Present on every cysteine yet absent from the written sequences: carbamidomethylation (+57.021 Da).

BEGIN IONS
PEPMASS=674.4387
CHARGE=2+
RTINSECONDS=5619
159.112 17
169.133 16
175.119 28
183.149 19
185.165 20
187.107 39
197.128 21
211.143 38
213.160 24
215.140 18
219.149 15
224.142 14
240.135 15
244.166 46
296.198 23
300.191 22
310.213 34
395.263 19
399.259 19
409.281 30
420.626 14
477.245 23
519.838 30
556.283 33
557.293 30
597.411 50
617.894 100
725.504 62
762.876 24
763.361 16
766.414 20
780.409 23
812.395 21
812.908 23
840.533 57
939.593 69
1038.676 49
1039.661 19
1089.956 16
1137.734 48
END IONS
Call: LPVVVDKPVLIR, 99%
Molecular formula: C64H114N16O15; Monoisotopic mass: 1346.8650 Da; Explained intensity: 61%; Cleavages seen: 8 of 11; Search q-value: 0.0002; From protein: Homoserine dehydrogenase (thrA, O67677); Protein positions: 418-429; Measured neutral mass: 1346.863 Da; Residues whose order the peaks leave open: P8-I11
Peak assignments:
- int. PV-CO, 169.133
- y1, 175.119
- a2, 183.149
- int. VL-CO, 185.165
- int. PV, 197.128
- b2, 211.143
- int. VL, 213.160
- int. PVV, 296.198
- b3, 310.213
- int. PVVV, 395.263
- b4, 409.281
- y9++, 519.838
- y5, 597.411
- y11++, 617.894
- y6, 725.504
- y7, 840.533
- y8, 939.593
- y9, 1038.676
- y10, 1137.734

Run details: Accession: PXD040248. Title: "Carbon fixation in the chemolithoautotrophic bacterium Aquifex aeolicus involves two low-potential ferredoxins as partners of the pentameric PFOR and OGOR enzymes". This sample is of Aquifex aeolicus origin. Proteins were cut into peptides with trypsin. Instrument: Q Exactive (fragmentation by HCD).